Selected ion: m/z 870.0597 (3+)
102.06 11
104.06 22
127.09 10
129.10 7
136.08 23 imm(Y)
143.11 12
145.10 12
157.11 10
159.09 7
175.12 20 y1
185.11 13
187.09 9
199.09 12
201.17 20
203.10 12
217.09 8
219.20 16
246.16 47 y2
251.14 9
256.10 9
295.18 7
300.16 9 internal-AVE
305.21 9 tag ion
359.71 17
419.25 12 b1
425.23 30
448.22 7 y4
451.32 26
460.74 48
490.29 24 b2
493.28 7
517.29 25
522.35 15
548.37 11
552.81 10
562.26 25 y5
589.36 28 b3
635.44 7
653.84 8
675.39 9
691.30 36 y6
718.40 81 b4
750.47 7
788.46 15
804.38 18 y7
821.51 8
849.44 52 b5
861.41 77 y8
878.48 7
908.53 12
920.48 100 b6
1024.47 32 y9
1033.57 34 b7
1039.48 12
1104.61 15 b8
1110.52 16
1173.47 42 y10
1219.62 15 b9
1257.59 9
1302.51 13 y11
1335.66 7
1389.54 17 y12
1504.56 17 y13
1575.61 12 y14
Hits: {"(itraq8)-NAVEMALADSEC(mmts)YGLENSDAR": "99%"}
PTMs: an iTRAQ 8-plex tag on the N-terminus and methylthio (MMTS) blocking on C12
Precursor error: +0.6 ppm
Explained intensity: 60%
Bonds covered: 19 of 20
From protein: transaldolase (Lalb_Chr05g0225581, A0A6A5MP80)
Order not fixed by the main ion series: S18-D19

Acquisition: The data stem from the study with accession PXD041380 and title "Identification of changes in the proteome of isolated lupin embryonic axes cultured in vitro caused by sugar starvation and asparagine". The study covers Lupinus albus and Lupinus mutabilis. Experimental condition: material: embryonic axes; time: 96 h in vitro culture; medium: Heller medium. Enzymatic digestion was performed using trypsin. Acquisition instrument: Q Exactive.